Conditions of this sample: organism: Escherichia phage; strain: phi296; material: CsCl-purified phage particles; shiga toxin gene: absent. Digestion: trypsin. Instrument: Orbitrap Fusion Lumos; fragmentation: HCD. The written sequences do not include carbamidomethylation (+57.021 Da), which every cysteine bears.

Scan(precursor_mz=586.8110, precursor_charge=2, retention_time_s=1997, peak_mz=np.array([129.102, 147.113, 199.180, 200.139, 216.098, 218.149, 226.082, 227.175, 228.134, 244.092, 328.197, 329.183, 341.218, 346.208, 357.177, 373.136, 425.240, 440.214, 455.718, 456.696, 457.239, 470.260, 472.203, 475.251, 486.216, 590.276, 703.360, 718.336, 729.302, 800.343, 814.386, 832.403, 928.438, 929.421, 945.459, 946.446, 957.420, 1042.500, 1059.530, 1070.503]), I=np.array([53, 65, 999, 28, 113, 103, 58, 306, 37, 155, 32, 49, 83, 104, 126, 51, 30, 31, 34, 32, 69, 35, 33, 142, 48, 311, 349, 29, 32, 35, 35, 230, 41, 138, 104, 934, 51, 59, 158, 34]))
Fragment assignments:
y1-H2O 129.102
y1 147.113
a2 199.180
y2-H2O 200.139
int(NE-CO) 216.098
y2 218.149
int(NE-H2O) 226.082
b2 227.175
int(LN) 228.134
int(NE) 244.092
y3-H2O 328.197
y3-NH3 329.183
b3 341.218
y3 346.208
int(LNE) 357.177
int(DEQ) 373.136
y4-H2O 457.239
b4 470.260
int(NELD) 472.203
y4 475.251
int(LDEQ) 486.216
y5 590.276
y6 703.360
y7-H2O 814.386
y7 832.403
y8-H2O 928.438
y8-NH3 929.421
y8 946.446
y9-NH3 1042.500
y9 1059.530
Proposed peptides: {"LLNELDEQAK": "confident"}
Mods: none; Intensity explained: 92%; Cleavages seen: 9 of 9; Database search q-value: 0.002; Stretches of unproven order: none